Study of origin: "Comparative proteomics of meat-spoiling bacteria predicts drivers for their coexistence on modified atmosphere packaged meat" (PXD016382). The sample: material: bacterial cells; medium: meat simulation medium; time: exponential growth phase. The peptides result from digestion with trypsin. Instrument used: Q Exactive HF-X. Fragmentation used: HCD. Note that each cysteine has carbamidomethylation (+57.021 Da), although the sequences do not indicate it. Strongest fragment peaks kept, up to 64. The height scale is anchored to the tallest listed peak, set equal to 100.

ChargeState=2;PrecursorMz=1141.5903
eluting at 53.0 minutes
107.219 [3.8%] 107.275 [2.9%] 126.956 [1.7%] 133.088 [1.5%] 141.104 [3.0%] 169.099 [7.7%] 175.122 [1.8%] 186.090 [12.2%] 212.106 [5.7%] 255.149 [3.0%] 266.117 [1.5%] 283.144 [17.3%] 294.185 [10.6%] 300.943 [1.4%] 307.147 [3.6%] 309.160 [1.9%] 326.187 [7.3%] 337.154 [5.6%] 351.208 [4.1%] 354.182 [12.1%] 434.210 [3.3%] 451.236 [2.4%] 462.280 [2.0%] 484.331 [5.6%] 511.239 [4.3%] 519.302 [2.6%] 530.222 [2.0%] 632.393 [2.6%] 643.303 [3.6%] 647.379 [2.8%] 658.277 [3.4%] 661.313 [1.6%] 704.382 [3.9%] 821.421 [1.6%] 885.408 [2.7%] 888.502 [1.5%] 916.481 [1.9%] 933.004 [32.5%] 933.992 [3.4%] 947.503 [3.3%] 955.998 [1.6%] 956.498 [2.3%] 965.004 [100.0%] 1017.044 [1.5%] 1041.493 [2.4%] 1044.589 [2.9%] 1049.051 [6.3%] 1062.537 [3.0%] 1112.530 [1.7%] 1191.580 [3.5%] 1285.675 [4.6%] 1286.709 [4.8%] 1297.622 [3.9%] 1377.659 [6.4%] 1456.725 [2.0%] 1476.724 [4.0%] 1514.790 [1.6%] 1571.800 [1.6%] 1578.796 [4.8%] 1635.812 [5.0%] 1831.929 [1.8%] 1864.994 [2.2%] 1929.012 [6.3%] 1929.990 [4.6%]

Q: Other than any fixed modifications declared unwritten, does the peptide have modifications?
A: Yes, this peptide carries oxidation on M19.

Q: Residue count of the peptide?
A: 23 residues in total.

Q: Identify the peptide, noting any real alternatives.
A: ANPAPPVGPALGQAGVNIM[+15.9949]GFCK
Confidence: 99%

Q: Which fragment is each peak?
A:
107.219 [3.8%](?) 107.275 [2.9%](?) 126.956 [1.7%](?) 133.088 [1.5%](?) 141.104 [3.0%](int(PA-28)) 169.099 [7.7%](int(PA)) 175.122 [1.8%](?) 186.090 [12.2%](b2) 212.106 [5.7%](int(NP)) 255.149 [3.0%](a3) 266.117 [1.5%](b3-17) 283.144 [17.3%](b3) 294.185 [10.6%](int(PPV)) 300.943 [1.4%](?) 307.147 [3.6%](y2) 309.160 [1.9%](?) 326.187 [7.3%](a4) 337.154 [5.6%](b4-17) 351.208 [4.1%](int(PPVG)) 354.182 [12.1%](b4) 434.210 [3.3%](b5-17) 451.236 [2.4%](b5) 462.280 [2.0%](int(PAPPV)) 484.331 [5.6%](?) 511.239 [4.3%](y4) 519.302 [2.6%](int(PAPPVG)) 530.222 [2.0%](?) 632.393 [2.6%](?) 643.303 [3.6%](?) 647.379 [2.8%](?) 658.277 [3.4%](y5) 661.313 [1.6%](?) 704.382 [3.9%](b8) 821.421 [1.6%](?) 885.408 [2.7%](y7) 888.502 [1.5%](?) 916.481 [1.9%](y18(2+)) 933.004 [32.5%](y19-64(2+)) 933.992 [3.4%](?) 947.503 [3.3%](?) 955.998 [1.6%](?) 956.498 [2.3%](?) 965.004 [100.0%](y19(2+)) 1017.044 [1.5%](y21-64(2+)) 1041.493 [2.4%](y9) 1044.589 [2.9%](?) 1049.051 [6.3%](y21(2+)) 1062.537 [3.0%](?) 1112.530 [1.7%](y10) 1191.580 [3.5%](?) 1285.675 [4.6%](?) 1286.709 [4.8%](?) 1297.622 [3.9%](y12) 1377.659 [6.4%](?) 1456.725 [2.0%](?) 1476.724 [4.0%](?) 1514.790 [1.6%](y15-64) 1571.800 [1.6%](?) 1578.796 [4.8%](y15) 1635.812 [5.0%](y16) 1831.929 [1.8%](y18) 1864.994 [2.2%](y19-64) 1929.012 [6.3%](y19) 1929.990 [4.6%](?)